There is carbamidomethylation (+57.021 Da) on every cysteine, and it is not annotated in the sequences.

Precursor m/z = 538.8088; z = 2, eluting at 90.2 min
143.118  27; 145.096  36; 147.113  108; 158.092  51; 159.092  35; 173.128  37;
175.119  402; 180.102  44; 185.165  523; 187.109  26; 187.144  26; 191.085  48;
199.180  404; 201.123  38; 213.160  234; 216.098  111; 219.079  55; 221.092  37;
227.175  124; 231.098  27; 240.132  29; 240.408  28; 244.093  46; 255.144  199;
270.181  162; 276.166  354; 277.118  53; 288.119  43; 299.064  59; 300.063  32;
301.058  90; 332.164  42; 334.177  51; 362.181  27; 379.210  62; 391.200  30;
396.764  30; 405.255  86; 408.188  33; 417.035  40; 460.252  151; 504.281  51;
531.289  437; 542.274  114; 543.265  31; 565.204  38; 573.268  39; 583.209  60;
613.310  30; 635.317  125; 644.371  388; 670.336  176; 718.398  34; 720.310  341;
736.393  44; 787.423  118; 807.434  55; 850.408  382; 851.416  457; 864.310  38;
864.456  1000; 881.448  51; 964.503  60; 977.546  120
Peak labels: y(1)-NH3 = 158.092; y(1) = 175.119; a(2) = 185.165; b(2) = 213.160; int. GY = 221.092; b(3) = 270.181; int. LGY = 334.177; y(4) = 460.252; y(5) = 531.289; y(6) = 644.371; y(7) = 807.434; y(8) = 864.456; y(9) = 977.546
Peptide candidates: {"VLGYIAVADR": "near certain"}
Error: +0.4 ppm
Share of listed intensity explained: 44%
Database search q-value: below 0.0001
Protein: Copper-translocating P-type ATPase (B9G79_08070, A0A1Z3N7S7)
Position in protein: 540-549
Species: Bdellovibrio bacteriovorus

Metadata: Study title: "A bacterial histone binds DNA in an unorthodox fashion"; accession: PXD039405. The study tests whether the histone-fold protein Bd0055 is an abundant chromatin component in the predatory bacterium Bdellovibrio bacteriovorus. Label-free proteomics was done on whole cell extracts of attack-phase cells and on sucrose-gradient fractions (soluble top fraction versus nucleoid fraction) to measure protein abundance and nucleoid enrichment. This deposit holds whole cell extract runs and top-fraction runs, each in duplicate. The sample: organism: Bdellovibrio bacteriovorus; material: cells; extract: whole cell extract; method: Q Exactive, HCD, 120 min gradient. Proteins were proteolysed with trypsin. Fragmentation method: HCD.